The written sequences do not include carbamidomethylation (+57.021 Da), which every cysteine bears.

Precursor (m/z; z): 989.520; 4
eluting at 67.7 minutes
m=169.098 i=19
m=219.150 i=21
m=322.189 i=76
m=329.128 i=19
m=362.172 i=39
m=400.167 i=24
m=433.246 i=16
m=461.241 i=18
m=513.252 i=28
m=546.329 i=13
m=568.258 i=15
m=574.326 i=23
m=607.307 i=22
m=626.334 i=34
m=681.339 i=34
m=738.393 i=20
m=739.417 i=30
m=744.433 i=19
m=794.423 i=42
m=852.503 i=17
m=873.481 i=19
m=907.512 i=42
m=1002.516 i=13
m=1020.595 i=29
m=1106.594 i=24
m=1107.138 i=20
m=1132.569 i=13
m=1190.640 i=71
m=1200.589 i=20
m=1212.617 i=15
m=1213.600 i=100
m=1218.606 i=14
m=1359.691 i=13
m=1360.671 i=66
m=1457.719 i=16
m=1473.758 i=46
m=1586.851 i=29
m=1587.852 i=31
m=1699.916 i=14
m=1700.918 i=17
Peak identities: internal-PA (169.098) | a(2) (219.150) | y(2) (322.189) | internal-PAC (329.128) | b(3) (362.172) | internal-APAC (400.167) | a(4) (433.246) | b(4) (461.241) | internal-PACAL (513.252) | a(5) (546.329) | internal-PAPACA (568.258) | b(5) (574.326) | y(10)++ (607.307) | internal-PACALL (626.334) | b(7) (744.433) | b(8) (873.481) | b(9) (1002.516) | y(19)++ (1106.594) | y(21)++ (1190.640) | b(11)-H2O (1200.589) | y(10) (1213.600) | b(11) (1218.606) | y(11) (1360.671) | b(14)-H2O (1457.719) | y(12) (1473.758) | y(13) (1586.851) | y(13) iso1 (1587.852) | y(14) (1699.916) | y(14) iso1 (1700.918)
ID: FVDVLGLEEESLGSVPAPACALLLLFPLTAQHEN[+0.9840]FR as its M+1 isotope
Probability: 0.85
Modifications: deamidation on N34
Formula: C181H281N43O54S
Protein: Ubiquitin carboxyl-terminal hydrolase isozyme L1 (UCHL1, P09936)
Protein positions: 28-63
Taxon: Homo sapiens
Precursor neutral mass: 3954.051 Da (M+1 peak)
Residues whose order the peaks leave open: F1-D3, G6-L7, E10-S11, L12-V15, P16-A17, P18-L22, P27-N34, F35-R36

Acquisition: Origin (species): Homo sapiens. The sample: material: lens fiber cells; extract: urea-insoluble fraction; lens region: inner nucleus. Digestion enzyme: trypsin. Spectra were acquired by HCD fragmentation; the instrument was Q Exactive.